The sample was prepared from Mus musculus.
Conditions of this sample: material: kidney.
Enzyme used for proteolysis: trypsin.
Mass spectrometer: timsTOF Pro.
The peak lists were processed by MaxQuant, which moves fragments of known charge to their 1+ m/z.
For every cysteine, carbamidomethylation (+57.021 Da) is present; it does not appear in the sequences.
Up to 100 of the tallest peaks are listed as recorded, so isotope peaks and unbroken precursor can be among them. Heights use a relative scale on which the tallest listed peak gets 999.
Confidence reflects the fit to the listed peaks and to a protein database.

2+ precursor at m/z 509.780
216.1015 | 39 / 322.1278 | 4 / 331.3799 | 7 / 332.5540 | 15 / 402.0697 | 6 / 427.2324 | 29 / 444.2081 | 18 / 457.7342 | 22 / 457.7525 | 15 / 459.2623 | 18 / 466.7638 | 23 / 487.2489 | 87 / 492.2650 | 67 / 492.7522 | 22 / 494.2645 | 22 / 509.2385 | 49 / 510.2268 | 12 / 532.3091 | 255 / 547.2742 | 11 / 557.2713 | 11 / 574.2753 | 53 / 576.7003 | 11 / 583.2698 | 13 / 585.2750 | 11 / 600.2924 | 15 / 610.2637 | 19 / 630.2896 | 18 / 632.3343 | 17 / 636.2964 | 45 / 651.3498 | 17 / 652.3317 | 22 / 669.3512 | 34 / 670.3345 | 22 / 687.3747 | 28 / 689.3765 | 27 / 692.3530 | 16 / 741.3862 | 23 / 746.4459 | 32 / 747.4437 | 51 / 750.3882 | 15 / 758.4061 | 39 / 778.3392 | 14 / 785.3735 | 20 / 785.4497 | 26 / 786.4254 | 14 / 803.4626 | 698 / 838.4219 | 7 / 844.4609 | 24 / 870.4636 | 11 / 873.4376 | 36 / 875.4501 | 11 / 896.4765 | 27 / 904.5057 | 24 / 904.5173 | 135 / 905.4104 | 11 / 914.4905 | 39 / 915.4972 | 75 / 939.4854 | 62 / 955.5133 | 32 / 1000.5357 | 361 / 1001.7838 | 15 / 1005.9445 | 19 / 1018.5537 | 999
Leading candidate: NTGK(+86.04)SIANK
Reliability: strong, 90%
Mods: hydroxyisobutyrylation on K4
Elemental formula: C42H75N13O16
Monoisotopic mass: 1017.5455 Da
Bonds covered: 7 of 8
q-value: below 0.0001
Precursor neutral mass: 1017.545 Da
Fragment matches: {"1018.55": "p", "803.46": "y7", "532.31": "y5", "487.25": "b4", "574.28": "b5", "216.10": "b2", "758.41": "b7", "669.35": "b6-H2O", "746.45": "y6", "687.37": "b6", "785.45": "y7-H2O", "904.51": "y8", "741.39": "b7-NH3", "670.33": "b6-NH3", "786.43": "y7-NH3"}